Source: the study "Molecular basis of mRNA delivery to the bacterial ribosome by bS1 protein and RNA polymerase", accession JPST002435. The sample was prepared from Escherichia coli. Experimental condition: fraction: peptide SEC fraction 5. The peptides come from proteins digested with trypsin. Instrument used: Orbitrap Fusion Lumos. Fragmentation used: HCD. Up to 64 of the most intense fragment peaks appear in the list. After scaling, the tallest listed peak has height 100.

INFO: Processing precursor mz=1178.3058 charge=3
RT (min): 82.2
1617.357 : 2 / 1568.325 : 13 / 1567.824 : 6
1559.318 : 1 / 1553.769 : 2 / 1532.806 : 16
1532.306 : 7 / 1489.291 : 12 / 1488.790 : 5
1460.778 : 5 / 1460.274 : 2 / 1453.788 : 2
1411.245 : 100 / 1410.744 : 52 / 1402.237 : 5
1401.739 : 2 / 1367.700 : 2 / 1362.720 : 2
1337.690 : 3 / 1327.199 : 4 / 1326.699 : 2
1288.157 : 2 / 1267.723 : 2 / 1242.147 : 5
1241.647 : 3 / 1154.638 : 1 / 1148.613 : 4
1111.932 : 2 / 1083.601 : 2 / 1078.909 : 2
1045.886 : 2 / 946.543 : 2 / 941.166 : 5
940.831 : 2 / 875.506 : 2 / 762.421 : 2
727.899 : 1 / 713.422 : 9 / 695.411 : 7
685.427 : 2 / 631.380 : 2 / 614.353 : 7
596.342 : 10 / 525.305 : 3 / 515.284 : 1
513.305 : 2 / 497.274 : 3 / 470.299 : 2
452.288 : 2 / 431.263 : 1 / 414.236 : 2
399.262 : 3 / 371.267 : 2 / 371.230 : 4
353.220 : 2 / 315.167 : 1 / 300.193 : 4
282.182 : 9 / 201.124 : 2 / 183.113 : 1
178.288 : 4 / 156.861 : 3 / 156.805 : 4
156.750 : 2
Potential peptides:
  VTVVASGVPAGLGEPVFDRLDADIAHALMSINAVK (prob. 99%)
Formula: C157H258N42O48S | Calculated mass: 3531.8759 Da | Error: +5.6 ppm | Cleavages seen: 19 of 34 | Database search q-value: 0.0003 | Species: Escherichia coli | Order taken from the database: V1-T2, P9-A10, G11-L12, G13-E14, P15-D21, A22-D23, S30-I31, N32-K35
What each peak is:
b2-H2O: 183.113
b2: 201.124
b3-H2O: 282.182
b3: 300.193
internal-SIN: 315.167
internal-TVVA: 371.230
a4: 371.267
b4: 399.262
y4-NH3: 414.236
y4: 431.263
b5-H2O: 452.288
b5: 470.299
b7-H2O: 596.342
b7: 614.353
y6: 631.380
a8: 685.427
b8-H2O: 695.411
b8: 713.422
y7: 762.421
y8: 875.506
y9: 946.543
y10: 1083.601
y21++: 1148.613
y11: 1154.638
y23++: 1241.647
y23++ M+1: 1242.147
y12: 1267.723
y25++: 1326.699
y25++ M+1: 1327.199
y27-H2O++: 1401.739
y27-NH3++: 1402.237
y27++: 1410.744
y27++ M+1: 1411.245
y14: 1453.788
y28++: 1460.274
y28++ M+1: 1460.778
y29++: 1488.790
y29++ M+1: 1489.291
y30++: 1532.306
y30++ M+1: 1532.806
y31-NH3++: 1559.318
y31++: 1567.824
y31++ M+1: 1568.325
y32++: 1617.357